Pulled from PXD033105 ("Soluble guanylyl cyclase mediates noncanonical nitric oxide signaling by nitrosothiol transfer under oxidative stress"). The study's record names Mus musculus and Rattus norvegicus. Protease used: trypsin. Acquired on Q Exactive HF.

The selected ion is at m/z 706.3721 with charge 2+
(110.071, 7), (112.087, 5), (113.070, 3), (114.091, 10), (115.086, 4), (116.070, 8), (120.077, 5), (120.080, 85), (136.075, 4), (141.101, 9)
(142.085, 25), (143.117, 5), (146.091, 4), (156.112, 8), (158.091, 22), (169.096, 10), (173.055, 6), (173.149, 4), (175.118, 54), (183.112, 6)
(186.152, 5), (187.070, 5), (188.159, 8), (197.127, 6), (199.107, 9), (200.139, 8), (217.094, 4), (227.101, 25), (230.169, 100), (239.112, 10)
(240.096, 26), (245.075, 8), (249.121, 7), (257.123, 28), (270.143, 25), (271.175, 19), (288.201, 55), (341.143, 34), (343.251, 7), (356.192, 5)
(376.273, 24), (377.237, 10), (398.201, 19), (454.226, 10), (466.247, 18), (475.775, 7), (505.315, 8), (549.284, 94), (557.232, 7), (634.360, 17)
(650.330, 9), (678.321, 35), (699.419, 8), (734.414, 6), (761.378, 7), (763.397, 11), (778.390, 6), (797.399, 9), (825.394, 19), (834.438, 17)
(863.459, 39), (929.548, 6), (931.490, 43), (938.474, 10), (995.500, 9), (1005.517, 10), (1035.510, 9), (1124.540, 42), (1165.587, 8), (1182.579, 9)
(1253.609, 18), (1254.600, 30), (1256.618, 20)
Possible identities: {"(+229.16)-FGDEFLGELR": 0.99}
Chemical formula: C62[13C]4H99N14[15N]O19; Calculated mass: 1410.7346 Da; Precursor error: -3.5 ppm; Bond coverage: 8 of 9; Observed mass: 1410.730 Da; Order not fixed by the main ion series: G2-D3
Interpreted peaks: cleaved tag = 230.169, b3 = 549.284, F immonium = 120.080, y2 = 288.201, y1 = 175.118, b8 = 1124.540, y7 = 863.459, b4 = 678.321, y1-NH3 = 158.091, y2-NH3 = 271.175, b5 = 825.394, b1 = 377.237, b6 = 938.474, a5 = 797.399, y9 = 1035.510, a4 = 650.330, b7 = 995.500, y6 = 734.414, R-NH3 immonium = 112.087